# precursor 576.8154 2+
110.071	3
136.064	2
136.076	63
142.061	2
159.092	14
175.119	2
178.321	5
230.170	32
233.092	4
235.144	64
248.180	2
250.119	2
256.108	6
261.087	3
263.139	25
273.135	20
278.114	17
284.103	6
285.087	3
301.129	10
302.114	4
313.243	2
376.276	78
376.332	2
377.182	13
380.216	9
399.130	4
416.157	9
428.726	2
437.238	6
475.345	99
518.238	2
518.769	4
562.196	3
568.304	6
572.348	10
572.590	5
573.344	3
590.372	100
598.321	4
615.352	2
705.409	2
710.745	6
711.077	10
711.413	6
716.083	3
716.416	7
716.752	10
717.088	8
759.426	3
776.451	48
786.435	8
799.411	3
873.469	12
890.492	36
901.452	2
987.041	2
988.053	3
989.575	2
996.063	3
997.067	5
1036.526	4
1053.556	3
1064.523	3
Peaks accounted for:
- 376.276: y1 +K[+229.1629]
- 475.345: y2 +V
- 590.372: y3 +D
- 776.451: y4 +W
- 890.492: y5 +N
- 1053.556: y6 +Y
- 263.139: b2 +VY
- 377.182: b3 +N
- 573.344: y3-NH3
- 759.426: y4-NH3
- 380.216: y4-NH3^2
- 873.469: y5-NH3
- 437.238: y5-NH3^2
- 1036.526: y6-NH3
- 518.769: y6-NH3^2
- 235.144: a2
- 568.304: prec-NH3^2
- 250.119: int(YN-CO)
- 273.135: int(NW-CO)
- 278.114: int(YN)
- 301.129: int(NW)
- 302.114: int(WD)
- 416.157: int(NWD)
- 136.076: immonium Y
- 159.092: immonium W
- 230.170: tag ion
Ranking:
1. VYNWDVK[+229.1629] 0.99
Modified residues: a TMT 6/10/11-plex tag on K7; Formula: C52[13C]4H82N11[15N]O14; Mass error: -1.3 ppm; Matched intensity: 81%; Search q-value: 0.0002; Source protein: Prefoldin subunit 3 (VBP1, P61758); Protein positions: 179-185; Precursor neutral mass: 1151.616 Da; Order not shown by the fragments: none

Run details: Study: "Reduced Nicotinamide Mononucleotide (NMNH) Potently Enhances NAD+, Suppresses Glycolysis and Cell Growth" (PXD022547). Derived from Homo sapiens. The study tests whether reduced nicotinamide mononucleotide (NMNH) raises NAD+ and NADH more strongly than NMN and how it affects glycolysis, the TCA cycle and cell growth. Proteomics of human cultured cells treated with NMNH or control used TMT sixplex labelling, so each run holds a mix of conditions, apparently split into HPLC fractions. Experimental condition: material: cultured cells. Proteolysis was carried out with trypsin. The fragmentation method was HCD, and the measurements were made on Orbitrap Fusion Lumos.